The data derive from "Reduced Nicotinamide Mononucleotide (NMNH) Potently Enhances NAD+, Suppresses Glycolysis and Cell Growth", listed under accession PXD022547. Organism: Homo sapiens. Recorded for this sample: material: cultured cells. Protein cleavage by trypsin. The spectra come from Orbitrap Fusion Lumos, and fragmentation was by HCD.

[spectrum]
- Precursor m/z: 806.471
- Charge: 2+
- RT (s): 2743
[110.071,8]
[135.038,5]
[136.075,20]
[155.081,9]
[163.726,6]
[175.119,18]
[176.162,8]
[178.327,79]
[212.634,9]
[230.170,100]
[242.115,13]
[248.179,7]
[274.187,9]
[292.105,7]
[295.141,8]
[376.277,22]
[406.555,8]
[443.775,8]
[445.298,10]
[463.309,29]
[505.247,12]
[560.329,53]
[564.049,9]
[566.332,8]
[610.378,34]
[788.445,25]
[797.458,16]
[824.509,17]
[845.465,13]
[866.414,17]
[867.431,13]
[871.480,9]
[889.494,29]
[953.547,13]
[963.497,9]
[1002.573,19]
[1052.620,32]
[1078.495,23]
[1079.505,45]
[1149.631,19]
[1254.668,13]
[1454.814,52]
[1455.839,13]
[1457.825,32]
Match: K(+229.16)SDVETIFSK(+229.16) [65%] or (+229.16)-KSDVETIFSK(+229.16) [35%]
Taxon: Homo sapiens; Observed mass: 1610.927 Da
Assignments (best match): y1 = 376.277, y2 = 463.309, y3 = 610.378, y5 = 824.509, y6 = 953.547, y7 = 1052.620, y9 = 1254.668, b2 = 445.298, b3 = 560.329, b5 = 788.445, b6 = 889.494, b7 = 1002.573, b8 = 1149.631, b6-H2O = 871.480, precursor-H2O^2 = 797.458, intact tag = 230.170